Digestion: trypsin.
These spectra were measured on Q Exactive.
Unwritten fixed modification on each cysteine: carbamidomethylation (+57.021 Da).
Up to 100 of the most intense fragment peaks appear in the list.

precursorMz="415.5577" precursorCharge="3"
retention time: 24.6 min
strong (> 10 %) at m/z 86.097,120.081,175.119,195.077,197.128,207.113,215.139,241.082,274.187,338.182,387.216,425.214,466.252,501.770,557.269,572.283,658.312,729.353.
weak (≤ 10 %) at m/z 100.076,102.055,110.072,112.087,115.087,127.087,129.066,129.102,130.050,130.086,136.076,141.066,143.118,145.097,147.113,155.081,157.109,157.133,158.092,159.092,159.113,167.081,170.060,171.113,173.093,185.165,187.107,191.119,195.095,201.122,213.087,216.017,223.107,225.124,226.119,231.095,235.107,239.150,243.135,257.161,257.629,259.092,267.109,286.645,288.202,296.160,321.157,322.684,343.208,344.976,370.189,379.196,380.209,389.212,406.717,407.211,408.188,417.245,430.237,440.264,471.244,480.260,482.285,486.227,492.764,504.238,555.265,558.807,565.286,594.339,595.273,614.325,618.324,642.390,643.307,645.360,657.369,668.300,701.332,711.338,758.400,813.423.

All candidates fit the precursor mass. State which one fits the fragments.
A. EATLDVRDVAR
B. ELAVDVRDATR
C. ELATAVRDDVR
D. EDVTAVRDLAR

Option C. Tally of matched b and y ions: 1 for A, 5 for B, 8 for C and 1 for D.

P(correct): 0.99
Peak annotations: 86.097 = imm L/I | 102.055 = a1 | 112.087 = imm R-NH3 | 157.109 = y1-H2O | 158.092 = y1-NH3 | 175.119 = y1 | 215.139 = a2 | 225.124 = b2-H2O | 243.135 = b2 | 257.161 = y2-NH3 | 274.187 = y2 | 296.160 = b3-H2O | 380.209 = y6 2+ | 389.212 = y3 | 407.211 = y7-NH3 2+ | 466.252 = y8 2+ | 486.227 = y4-H2O | 492.764 = y9-H2O 2+ | 501.770 = y9 2+ | 504.238 = y4 | 813.423 = y7-NH3